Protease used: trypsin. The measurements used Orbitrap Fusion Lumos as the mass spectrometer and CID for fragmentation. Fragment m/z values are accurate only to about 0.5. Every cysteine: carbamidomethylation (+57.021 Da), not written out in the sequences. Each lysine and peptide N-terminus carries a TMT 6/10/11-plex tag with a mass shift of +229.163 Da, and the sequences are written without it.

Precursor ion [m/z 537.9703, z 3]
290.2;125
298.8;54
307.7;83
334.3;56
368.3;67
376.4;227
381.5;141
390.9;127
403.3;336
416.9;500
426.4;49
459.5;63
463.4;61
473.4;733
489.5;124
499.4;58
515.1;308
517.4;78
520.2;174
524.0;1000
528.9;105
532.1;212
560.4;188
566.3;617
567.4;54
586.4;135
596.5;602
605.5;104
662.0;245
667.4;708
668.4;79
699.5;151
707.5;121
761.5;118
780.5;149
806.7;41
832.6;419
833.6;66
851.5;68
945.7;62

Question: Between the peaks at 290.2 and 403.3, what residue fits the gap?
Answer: Observed 113.1, residue mass 113.1, matched to leucine or isoleucine (L/I).

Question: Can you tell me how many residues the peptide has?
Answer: It contains 12 residues.

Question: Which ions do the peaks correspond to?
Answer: y2 +DR (290.2), y3 +L (403.3), y4 +Y (566.3), y5 +T (667.4), y5++ (334.3), y6 +I (780.5), y6++ (390.9), y7 +A (851.5), y7++ (426.4), b3 +SLS (517.4), b4++ +P (307.7), b5 +F (761.5), b5++ (381.5), b6 +A (832.6), b6++ (416.9), b7 +I (945.7), b7++ (473.4), b8++ +T (524.0), b9++ +Y (605.5), b10++ +L (662.0), b3-H2O (499.4), b8-H2O++ (515.1), a3 (489.5), a4 (586.4), b4-H2O or b9-H2O++ (596.5), p-H2O+++ (532.1), y4 isotope (567.4), y5 isotope (668.4), b6 isotope (833.6)

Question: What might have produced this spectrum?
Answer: SLSPFAITYLDR
ID confidence: 99%
Other possibilities: nothing close

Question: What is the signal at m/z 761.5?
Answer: It is b5 at m/z 761.5: the first 5 residues (SLSPF), charge 1+.

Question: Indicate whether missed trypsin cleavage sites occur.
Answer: Count: 0.

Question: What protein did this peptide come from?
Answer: Transmembrane protein 214 (TMEM214, Q6NUQ4), residues 289 to 300.